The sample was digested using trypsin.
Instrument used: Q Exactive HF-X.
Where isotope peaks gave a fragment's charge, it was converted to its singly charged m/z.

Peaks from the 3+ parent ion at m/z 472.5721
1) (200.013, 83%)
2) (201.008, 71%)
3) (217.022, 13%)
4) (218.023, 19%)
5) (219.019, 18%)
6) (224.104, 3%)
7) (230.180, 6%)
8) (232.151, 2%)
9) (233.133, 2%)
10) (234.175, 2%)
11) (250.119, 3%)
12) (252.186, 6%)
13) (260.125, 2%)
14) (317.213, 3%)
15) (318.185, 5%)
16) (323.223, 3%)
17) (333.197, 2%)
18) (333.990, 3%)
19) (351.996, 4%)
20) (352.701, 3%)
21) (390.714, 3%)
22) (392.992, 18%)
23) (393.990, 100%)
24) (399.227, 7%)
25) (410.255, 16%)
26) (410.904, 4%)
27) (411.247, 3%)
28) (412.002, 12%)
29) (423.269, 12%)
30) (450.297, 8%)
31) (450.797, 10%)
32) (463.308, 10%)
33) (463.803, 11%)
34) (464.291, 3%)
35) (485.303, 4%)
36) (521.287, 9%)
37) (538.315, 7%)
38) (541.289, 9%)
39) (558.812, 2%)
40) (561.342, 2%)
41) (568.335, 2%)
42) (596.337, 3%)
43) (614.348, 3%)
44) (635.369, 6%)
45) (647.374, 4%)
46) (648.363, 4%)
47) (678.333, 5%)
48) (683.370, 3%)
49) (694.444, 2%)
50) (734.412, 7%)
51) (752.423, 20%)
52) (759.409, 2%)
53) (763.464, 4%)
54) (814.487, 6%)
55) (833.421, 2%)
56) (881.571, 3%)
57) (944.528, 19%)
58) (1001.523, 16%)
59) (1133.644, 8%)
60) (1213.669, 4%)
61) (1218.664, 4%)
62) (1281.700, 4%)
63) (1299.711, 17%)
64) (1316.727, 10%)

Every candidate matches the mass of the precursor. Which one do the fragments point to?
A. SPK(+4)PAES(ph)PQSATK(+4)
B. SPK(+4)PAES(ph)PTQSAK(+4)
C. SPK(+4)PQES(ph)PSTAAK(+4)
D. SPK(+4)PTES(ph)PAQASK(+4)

A fits best.

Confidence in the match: firm, 99%
Explained peaks: 234.18 = y2-H2O, 252.19 = y2, 317.21 = b3, 318.19 = y6^2, 323.22 = y3, 352.70 = y7-H3PO4^2, 390.71 = b8-H3PO4^2, 410.26 = y4, 485.30 = b5, 521.29 = y5-NH3, 538.32 = y5, 596.34 = b6-H2O, 614.35 = b6, 635.37 = y6, 683.37 = b7-H3PO4, 1001.52 = y10-H3PO4, 1133.64 = y11-H3PO4